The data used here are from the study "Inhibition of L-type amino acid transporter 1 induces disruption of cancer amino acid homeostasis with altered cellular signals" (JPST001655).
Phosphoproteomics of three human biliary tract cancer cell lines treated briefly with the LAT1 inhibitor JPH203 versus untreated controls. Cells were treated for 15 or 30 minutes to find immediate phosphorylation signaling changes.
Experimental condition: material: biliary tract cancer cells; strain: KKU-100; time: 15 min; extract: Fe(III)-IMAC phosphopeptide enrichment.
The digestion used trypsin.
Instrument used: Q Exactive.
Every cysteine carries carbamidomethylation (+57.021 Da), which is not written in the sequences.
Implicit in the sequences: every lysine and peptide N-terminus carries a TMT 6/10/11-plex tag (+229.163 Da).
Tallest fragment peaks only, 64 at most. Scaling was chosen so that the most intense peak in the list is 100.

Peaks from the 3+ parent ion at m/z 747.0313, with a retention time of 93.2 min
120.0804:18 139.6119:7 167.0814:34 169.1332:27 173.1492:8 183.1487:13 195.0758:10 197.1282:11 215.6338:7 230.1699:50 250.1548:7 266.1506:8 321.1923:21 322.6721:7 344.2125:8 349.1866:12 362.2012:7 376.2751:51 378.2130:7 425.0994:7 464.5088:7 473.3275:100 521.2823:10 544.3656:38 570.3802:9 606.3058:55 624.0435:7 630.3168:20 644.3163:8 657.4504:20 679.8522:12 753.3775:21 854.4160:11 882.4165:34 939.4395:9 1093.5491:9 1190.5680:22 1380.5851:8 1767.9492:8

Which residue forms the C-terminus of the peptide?
The residue is lysine (K).

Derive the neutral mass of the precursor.
The calculation (m/z − 1.00728) × 3 returns 2238.072 Da.

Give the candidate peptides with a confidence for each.
NFDFEGS(+79.97)LS(+79.97)PVIAPK
Assignment confidence: almost certain

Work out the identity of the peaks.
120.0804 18 Imm-F
139.6119 7 ?
167.0814 34 ?
169.1332 27 int. PV-CO
173.1492 8 ?
183.1487 13 ?
195.0758 10 ?
197.1282 11 int. PV
215.6338 7 ?
230.1699 50 tag ion
250.1548 7 ?
266.1506 8 ?
321.1923 21 ?
322.6721 7 ?
344.2125 8 b1+
349.1866 12 ?
362.2012 7 ?
376.2751 51 y1+
378.2130 7 ?
425.0994 7 ?
464.5088 7 ?
473.3275 100 y2+
521.2823 10 ?
544.3656 38 y3+
570.3802 9 ?
606.3058 55 b3+
624.0435 7 ?
630.3168 20 ?
644.3163 8 ?
657.4504 20 y4+
679.8522 12 ?
753.3775 21 b4+
854.4160 11 ?
882.4165 34 b5+
939.4395 9 b6+
1093.5491 9 ?
1190.5680 22 ?
1380.5851 8 ?
1767.9492 8 ?

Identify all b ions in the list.
b1, b3, b4, b5 and b6.